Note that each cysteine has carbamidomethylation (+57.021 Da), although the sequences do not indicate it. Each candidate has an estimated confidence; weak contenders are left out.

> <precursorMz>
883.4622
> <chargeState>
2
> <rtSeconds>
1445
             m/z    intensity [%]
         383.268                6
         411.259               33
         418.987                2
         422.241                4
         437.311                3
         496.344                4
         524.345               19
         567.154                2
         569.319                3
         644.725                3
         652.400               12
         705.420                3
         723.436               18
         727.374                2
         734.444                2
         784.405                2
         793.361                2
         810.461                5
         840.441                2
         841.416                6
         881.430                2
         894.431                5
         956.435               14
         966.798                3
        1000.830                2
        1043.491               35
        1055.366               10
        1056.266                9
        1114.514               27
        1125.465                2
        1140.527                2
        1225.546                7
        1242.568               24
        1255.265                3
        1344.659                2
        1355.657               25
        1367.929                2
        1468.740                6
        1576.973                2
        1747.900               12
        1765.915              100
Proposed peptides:
1. SPIIIQASN[Deamidated]GGSAFFAGK | 99%
Modified residues: deamidation on N9
Chemical formula: C80H124N20O25
Error: +2.9 ppm
Share of listed intensity explained: 81%
Measured neutral mass: 1764.910 Da
Order not fixed by the main ion series: S1-I3, S12-F14, F15-K18
Ion assignments: 1765.92 (precursor), 1043.49 (y11), 411.26 (b4), 1114.51 (y12), 1355.66 (y14), 1242.57 (y13), 524.35 (b5), 723.44 (b7), 956.44 (y10), 652.40 (b6), 1225.55 (y13-NH3), 841.42 (y9), 1468.74 (y15), 810.46 (b8), 422.24 (y4), 705.42 (b7-H2O), 437.31 (int(PIII)), 784.41 (y8), 1344.66 (b14), 727.37 (y7)

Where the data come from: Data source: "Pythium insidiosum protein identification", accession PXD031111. This sample is of Pythium sp. PV So7 origin. Peptides were generated by digestion with trypsin. The measurements were made on Bruker Daltonics micrOTOF series.